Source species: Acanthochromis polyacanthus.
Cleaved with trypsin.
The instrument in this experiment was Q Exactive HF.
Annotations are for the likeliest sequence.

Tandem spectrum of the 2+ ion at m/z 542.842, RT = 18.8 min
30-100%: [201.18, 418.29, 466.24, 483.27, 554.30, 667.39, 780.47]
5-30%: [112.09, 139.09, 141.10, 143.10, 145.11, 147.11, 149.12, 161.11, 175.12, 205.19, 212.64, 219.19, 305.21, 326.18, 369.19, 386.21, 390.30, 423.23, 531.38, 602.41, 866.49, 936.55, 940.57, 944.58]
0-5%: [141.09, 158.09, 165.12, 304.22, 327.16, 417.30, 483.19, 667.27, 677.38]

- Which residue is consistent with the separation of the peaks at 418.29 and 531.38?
  Subtraction gives 113.09, which matches the residue mass of leucine or isoleucine (L/I) (113.08).

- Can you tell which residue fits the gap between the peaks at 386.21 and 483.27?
  Gap: 97.06 | Match: proline (P) | Residue mass: 97.05

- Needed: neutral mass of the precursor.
  1083.669 Da; that is (m/z − 1.00728) times 2.

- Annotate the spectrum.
  y1	175.12
y4	386.21
y5	483.27
y6	554.30
y7	667.39
b1	418.29
b2	531.38
b3	602.41
y1-NH3	158.09
y4-NH3	369.19
y5-NH3	466.24
a1	390.30
imm R-NH3	112.09
cleaved tag	305.21

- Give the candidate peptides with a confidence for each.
  1. (itraq8)-ILAPPGGR [near certain]

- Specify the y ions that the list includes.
  y1, y4, y5, y6 and y7.